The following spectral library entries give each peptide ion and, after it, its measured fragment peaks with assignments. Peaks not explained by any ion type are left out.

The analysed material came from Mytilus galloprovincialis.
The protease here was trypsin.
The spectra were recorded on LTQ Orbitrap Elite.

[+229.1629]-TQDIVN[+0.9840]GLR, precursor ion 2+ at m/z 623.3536
175.119[4987] = y(1);
230.170[3405] = tag ion;
271.176[748] = y(2)-NH3;
288.204[364] = y(2);
303.224[618] = a(1);
328.198[720] = y(3)-NH3;
331.218[812] = b(1);
345.225[9999] = y(3);
431.281[376] = a(2);
443.225[1284] = y(4)-NH3;
460.251[2964] = y(4);
559.320[643] = y(5);
574.305[7616] = b(3);
672.404[2193] = y(6);
687.389[3757] = b(4);
758.460[510] = a(5);
786.456[1756] = b(5);
787.430[503] = y(7);
901.481[2802] = b(6);
915.494[483] = y(8);
958.499[956] = b(7)
Match probability: 0.99

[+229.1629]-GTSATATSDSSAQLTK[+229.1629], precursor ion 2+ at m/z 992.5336
230.170[9999] = tag ion;
287.192[1802] = b(1);
360.245[1950] = a(2);
376.276[4189] = y(1);
388.241[2019] = b(2);
475.272[4089] = b(3);
477.323[6276] = y(2);
518.314[2682] = a(4);
546.308[4622] = b(4);
590.408[3657] = y(3);
647.356[5386] = b(5);
701.439[1091] = y(4)-NH3;
718.393[6828] = b(6);
718.466[3555] = y(4);
789.504[1814] = y(5);
819.440[4997] = b(7);
876.532[2210] = y(6);
906.467[1526] = b(8);
945.553[1162] = y(7)-H2O;
963.567[4704] = y(7);
1021.498[8168] = b(9);
1078.587[1304] = y(8);
1108.531[4007] = b(10);
1165.621[2860] = y(9);
1167.564[1415] = a(11);
1195.558[5253] = b(11);
1266.594[2003] = b(12);
1337.703[2165] = y(11);
1394.662[5270] = b(13);
1420.751[991] = y(12)-H2O;
1438.750[2716] = y(12);
1507.735[2192] = b(14);
1509.790[1503] = y(13);
1590.778[1291] = b(15)-H2O
Match probability: 0.99

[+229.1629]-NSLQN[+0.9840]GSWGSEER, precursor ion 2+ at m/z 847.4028
112.087[555] = immonium R-NH3;
158.092[497] = y(1)-NH3;
230.170[2325] = tag ion;
304.162[1257] = y(2);
316.217[481] = a(1);
344.214[1191] = b(1);
431.244[1665] = b(2);
516.333[649] = a(3);
520.235[360] = y(4);
544.329[1190] = b(3);
672.386[1507] = b(4);
746.307[489] = y(6)-NH3;
787.414[2209] = b(5);
889.380[729] = y(8)-H2O;
890.364[735] = y(8)-NH3;
907.391[9999] = y(8);
931.464[1235] = b(7);
1004.405[500] = y(9)-H2O;
1005.391[717] = y(9)-NH3;
1022.417[2646] = y(9);
1150.474[825] = y(10)
Match probability: 0.99

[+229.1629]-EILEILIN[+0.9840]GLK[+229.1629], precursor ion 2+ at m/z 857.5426
230.169[3244] = tag ion;
331.218[1098] = a(1);
359.212[4101] = b(1);
376.276[1404] = y(1);
444.301[1225] = a(2);
472.294[3244] = b(2);
489.358[434] = y(2);
546.379[4848] = y(3);
585.378[2057] = b(3);
644.382[639] = y(4)-NH3;
661.406[4440] = y(4);
686.428[1438] = a(4);
714.421[9999] = b(4);
774.490[1492] = y(5);
799.509[535] = a(5);
827.505[4563] = b(5);
887.572[1395] = y(6);
940.591[2575] = b(6);
1000.656[881] = y(7);
1053.669[920] = b(7);
1168.701[1017] = b(8);
1242.786[525] = y(9)
Match probability: 0.99

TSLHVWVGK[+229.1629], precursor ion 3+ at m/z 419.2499
110.071[5263] = immonium H;
159.092[2435] = immonium W;
189.087[435] = b(2);
209.140[684] = internal HV-CO;
230.170[2654] = tag ion;
237.135[922] = internal HV;
251.151[1139] = internal LH;
320.171[605] = internal SLH-H2O;
338.183[1844] = internal SLH;
350.218[552] = internal LHV;
376.276[2096] = y(1);
411.237[1123] = a(4);
421.222[352] = b(4)-H2O;
433.298[9999] = y(2);
437.250[936] = internal SLHV;
439.231[2666] = b(4);
510.300[377] = a(5);
532.367[2851] = y(3);
538.299[914] = b(5);
718.445[3340] = y(4);
817.510[1023] = y(5)
Match probability: 0.99